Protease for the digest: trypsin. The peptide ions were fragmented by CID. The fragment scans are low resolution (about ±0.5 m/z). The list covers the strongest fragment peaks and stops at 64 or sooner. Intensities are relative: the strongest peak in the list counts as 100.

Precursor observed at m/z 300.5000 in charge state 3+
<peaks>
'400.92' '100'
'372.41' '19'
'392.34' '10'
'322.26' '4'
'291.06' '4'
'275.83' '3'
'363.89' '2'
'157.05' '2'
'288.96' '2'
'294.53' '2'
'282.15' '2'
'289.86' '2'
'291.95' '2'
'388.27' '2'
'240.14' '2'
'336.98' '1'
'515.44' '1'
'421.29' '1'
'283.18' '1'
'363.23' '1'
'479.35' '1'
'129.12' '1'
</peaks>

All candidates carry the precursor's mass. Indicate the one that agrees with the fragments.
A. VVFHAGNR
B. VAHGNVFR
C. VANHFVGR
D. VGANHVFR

Candidate D. Count the b and y ions that match: 3 for A, 7 for B, 3 for C and 10 for D.

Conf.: 0.99
Fragment assignments: b2 at 157.05 | y2 at 322.26 | y6^2+ at 372.41 | y7-NH3^2+ at 392.34 | y7^2+ at 400.92